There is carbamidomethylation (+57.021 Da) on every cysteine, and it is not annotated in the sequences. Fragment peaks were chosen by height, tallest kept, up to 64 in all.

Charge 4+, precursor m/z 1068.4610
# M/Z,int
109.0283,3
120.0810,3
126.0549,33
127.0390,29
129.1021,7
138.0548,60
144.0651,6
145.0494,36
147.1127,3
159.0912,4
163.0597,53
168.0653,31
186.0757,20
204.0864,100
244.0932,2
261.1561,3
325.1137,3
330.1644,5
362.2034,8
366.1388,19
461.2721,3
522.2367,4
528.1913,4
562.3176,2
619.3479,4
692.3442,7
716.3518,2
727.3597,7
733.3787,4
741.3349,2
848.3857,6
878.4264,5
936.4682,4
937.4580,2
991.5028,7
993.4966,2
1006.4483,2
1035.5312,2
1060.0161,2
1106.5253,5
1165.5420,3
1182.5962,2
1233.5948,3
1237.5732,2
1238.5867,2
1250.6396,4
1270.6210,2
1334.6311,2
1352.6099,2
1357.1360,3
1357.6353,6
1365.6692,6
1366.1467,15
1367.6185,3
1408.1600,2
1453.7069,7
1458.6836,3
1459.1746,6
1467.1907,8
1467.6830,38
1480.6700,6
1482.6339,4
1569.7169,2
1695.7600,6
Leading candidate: MKFDGLWIDMNEPSSFVN[+1540.5285]GTVTNK (90%)
Error: +0.8 ppm
Matched intensity: 54%
Taxon: Mus musculus
Measured neutral mass: 4269.815 Da
Residues whose order the peaks leave open: M1-D4, G5-L6, N11-E12, P13-V17
Assigned peaks: [(120.0810, "imm. F"), (129.1021, "y1-18"), (138.0548, "HexNAc fragment oxonium"), (144.0651, "HexNAc fragment oxonium"), (147.1127, "y1"), (159.0912, "imm. W"), (168.0653, "HexNAc-2H2O oxonium"), (186.0757, "HexNAc-H2O oxonium"), (204.0864, "HexNAc oxonium"), (244.0932, "internal-NE"), (261.1561, "y2"), (362.2034, "y3"), (366.1388, "HexHexNAc oxonium"), (461.2721, "y4"), (522.2367, "b4"), (528.1913, "Hex2HexNAc oxonium"), (562.3176, "y5"), (619.3479, "y6"), (692.3442, "b6"), (716.3518, "y7-17"), (733.3787, "y7"), (878.4264, "b7"), (991.5028, "b8"), (1106.5253, "b9"), (1233.5948, "y12-17"), (1237.5732, "b10"), (1238.5867, "b10 13C"), (1250.6396, "y12"), (1365.6692, "Y0^2+"), (1467.1907, "Y1^2+"), (1480.6700, "b12")]

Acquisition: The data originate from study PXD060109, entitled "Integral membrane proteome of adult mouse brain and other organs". The sample is from Mus musculus. Sample conditions: genotype: wild type; material: intestine; extract: integral membrane fraction (carbonate-extracted); time: adult. Protease used: trypsin.